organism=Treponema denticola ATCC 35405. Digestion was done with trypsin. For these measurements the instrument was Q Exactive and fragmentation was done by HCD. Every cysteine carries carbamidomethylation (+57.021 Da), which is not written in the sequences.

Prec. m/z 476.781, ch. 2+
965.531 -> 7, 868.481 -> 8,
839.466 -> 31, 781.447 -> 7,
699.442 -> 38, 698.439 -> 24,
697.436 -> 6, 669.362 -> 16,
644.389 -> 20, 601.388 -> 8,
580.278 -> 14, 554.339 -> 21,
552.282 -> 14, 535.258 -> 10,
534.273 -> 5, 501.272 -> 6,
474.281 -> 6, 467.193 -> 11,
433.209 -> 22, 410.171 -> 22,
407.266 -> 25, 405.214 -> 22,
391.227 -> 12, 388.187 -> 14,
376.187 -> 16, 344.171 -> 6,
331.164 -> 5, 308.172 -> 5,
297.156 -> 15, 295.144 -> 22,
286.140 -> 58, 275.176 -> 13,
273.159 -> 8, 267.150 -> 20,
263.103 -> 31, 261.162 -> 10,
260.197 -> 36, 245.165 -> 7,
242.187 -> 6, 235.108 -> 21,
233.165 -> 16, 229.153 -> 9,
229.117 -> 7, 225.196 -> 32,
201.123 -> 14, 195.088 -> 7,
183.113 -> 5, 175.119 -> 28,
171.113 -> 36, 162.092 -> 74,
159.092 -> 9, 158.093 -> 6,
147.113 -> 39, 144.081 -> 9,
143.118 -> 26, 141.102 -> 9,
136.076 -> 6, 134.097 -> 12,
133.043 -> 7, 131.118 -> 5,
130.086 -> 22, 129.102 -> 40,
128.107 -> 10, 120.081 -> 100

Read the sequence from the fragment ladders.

Charge 2+ and m/z 476.781 put the neutral mass of the precursor at 951.547 Da.

y ions in order from the C-terminus, measured from water plus a proton (19.018):
y1 147.113: +128.095 = K
y2 260.197: +113.084 = L/I
y3 407.266: +147.069 = F
y4 554.339: +147.073 = F
y5 669.362: +115.023 = D
y7 839.466: +170.104 = perhaps A + V, or G + L/I (order unknown)
Subtracting the last y ion from MH+: 113.09 = L/I

Combined: L[170.104 Da]DFFLK. These steps give only the mass of each gap. Read L as L or I.

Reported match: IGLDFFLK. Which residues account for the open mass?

The gap of 170.104 is GL, calculated 170.106.
Whole peptide: calculated 951.543 Da, measured 951.547.

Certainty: near certain
Assigned peaks: immonium F (120.081), internal-GLD (286.140), y1-H2O (129.102), y1 (147.113), y2 (260.197), b2 (171.113), y7 (839.466), a2 (143.118), y3 (407.266), y1-NH3 (130.086), internal-DFF (410.171), internal-GLDF (433.209), y4 (554.339), internal-LDF (376.187), y5 (669.362), y2-H2O (242.187)